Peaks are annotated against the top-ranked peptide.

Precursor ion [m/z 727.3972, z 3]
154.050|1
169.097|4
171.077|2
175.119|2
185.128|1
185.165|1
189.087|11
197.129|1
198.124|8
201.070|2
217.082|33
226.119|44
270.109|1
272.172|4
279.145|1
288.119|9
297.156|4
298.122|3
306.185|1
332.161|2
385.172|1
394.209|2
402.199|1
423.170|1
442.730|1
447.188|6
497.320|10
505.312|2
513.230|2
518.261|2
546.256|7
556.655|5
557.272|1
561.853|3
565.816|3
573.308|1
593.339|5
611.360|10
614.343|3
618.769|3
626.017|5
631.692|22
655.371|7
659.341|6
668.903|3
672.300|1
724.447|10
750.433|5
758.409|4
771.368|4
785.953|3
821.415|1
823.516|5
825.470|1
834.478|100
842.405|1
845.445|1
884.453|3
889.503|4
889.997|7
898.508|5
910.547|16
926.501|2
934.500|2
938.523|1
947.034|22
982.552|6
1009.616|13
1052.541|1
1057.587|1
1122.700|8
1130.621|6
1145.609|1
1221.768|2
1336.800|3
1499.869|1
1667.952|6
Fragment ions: y1 +R (175.12); y2 +P (272.17); y4 +PK (497.32); y5 +N (611.36); y5^2+ (306.19); y6 +L (724.45); y7 +V (823.52); y8 +S (910.55); y9 +V (1009.62); y9^2+ (505.31); y10 +I (1122.70); y10^2+ (561.85); y11 +V (1221.77); y12 +D (1336.80); y12^2+ (668.90); y13 +Y (1499.87); y13^2+ (750.43); y14^2+ +A (785.95); y15 +P (1667.95); y15^2+ (834.48); y16^2+ +Q (898.51); y17^2+ +P (947.03); y17^3+ (631.69); y18^2+ +A (982.55); y18^3+ (655.37); b2 +SE (217.08); b3 +A (288.12); b4 +P (385.17); b5 +Q (513.23); y15-18^2+ (825.47); y16-18^2+ (889.50); y16-17^2+ (890.00); y17-17^2+ (938.52); b3-18 (270.11); a2 (189.09); int(AP) (169.10); int(PQ-28) (198.12); int(PQ) (226.12); int(APQ) (297.16); int(PAY) (332.16); int(APQP) (394.21); int(PAYD) (447.19); int(PAYDV) (546.26); int(PQPAY) (557.27); int(PAYDVI) (659.34); int(PQPAYD) (672.30)
Sequences that fit:
1) SEAPQPAYDVIVSVLNPKPR (99%)
Modifications: none | Formula: C98H158N26O30 | Explained intensity: 86% | Cleavages seen: 17 of 19 | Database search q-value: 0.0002 | Order not fixed by the main ion series: S1-E2, P17-K18

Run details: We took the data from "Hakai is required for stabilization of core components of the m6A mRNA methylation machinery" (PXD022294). Sample: Drosophila melanogaster. Recorded for this sample: strain: S2R+; material: cells; silac mix: Hakai knockdown (heavy) vs lacZ control knockdown (light), forward. Peptides were generated by digestion with trypsin. Instrument and fragmentation method: Q Exactive Plus, HCD.